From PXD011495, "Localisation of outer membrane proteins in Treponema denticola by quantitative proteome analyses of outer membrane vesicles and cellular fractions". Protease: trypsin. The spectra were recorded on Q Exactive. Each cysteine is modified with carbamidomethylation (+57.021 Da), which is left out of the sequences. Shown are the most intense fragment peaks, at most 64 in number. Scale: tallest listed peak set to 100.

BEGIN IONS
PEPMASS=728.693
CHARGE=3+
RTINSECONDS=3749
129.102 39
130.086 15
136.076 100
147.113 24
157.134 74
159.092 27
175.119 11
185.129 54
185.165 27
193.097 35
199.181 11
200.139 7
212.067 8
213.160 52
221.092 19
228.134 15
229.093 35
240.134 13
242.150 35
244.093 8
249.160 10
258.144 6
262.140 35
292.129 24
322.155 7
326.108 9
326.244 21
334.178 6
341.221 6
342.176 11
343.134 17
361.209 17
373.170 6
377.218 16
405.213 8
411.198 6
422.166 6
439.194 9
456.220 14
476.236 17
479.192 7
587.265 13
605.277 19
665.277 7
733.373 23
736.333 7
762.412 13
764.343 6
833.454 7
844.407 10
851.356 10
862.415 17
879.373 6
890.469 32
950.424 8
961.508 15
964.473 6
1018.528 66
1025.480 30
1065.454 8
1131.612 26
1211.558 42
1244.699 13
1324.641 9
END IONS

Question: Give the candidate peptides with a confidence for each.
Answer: IAGYLNNNIWYEKEDVDK
ID confidence: very strong

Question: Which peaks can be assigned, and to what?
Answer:
m/z 129.102: y_1-H2O
m/z 130.086: y_1-NH3
m/z 136.076: Imm-Y
m/z 147.113: y_1
m/z 157.134: a_2
m/z 159.092: Imm-W
m/z 185.129: b_2
m/z 193.097: int. GY-CO
m/z 200.139: int. LN-CO
m/z 221.092: int. GY
m/z 228.134: int. LN
m/z 229.093: int. NN
m/z 240.134: int. EK-H2O
m/z 242.150: b_3
m/z 258.144: int. EK
m/z 262.140: y_2
m/z 292.129: int. AGY
m/z 334.178: int. GYL
m/z 342.176: int. LNN
m/z 343.134: int. NNN
m/z 361.209: y_3
m/z 373.170: int. KED
m/z 377.218: a_4
m/z 405.213: b_4
m/z 456.220: int. LNNN
m/z 476.236: y_4
m/z 479.192: int. WYE
m/z 587.265: y_5-H2O
m/z 605.277: y_5
m/z 733.373: y_6
m/z 844.407: y_7-H2O
m/z 862.415: y_7
m/z 1025.480: y_8
m/z 1211.558: y_9
m/z 1324.641: y_10
Probable co-eluting peptide: IVLLGAGASNTTIAR/2 at m/z 728.93, with y_1 175.119, b_2 213.160, b_3 326.244, y_7 762.412, y_9 890.469, y_10 961.508, y_11 1018.528, y_12 1131.612, y_13 1244.699